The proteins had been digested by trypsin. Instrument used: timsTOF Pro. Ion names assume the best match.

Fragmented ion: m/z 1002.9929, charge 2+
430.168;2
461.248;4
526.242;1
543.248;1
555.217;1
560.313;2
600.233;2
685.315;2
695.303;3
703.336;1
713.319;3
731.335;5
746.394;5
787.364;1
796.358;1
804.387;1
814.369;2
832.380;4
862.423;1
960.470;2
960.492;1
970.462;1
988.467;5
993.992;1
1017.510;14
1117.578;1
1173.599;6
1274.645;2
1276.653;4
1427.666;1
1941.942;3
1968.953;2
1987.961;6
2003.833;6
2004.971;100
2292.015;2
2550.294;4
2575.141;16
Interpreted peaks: {"461.248": "y3 +QWK", "560.313": "y4 +V", "746.394": "y5 +W", "960.492": "y7 +VD", "1017.510": "y8 +G", "1173.599": "y10 +GV", "1274.645": "y11 +T", "430.168": "b4", "731.335": "b7 +STI", "832.380": "b8 +T", "988.467": "b10 +GV", "600.233": "b6-H2O", "713.319": "b7-H2O", "814.369": "b8-H2O", "970.462": "b10-H2O", "703.336": "a7", "804.387": "a8", "960.470": "a10", "993.992": "precursor-H2O++", "2004.971": "precursor"}
First choice: WGADSTITGVGVDWVQWK (prob. 90%)
Mods: none
Elemental formula: C93H133N23O27
Calculated mass: 2003.9741 Da
Bond coverage: 8 of 17
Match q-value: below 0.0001
Protein: Microfibril associated protein 4 (LOC116058007, A0A8C9XYA1)
Observed mass: 2003.971 Da
Residues the ladder does not order: W1-D4, S5-I7, G9-V10, V12-D13, Q16-K18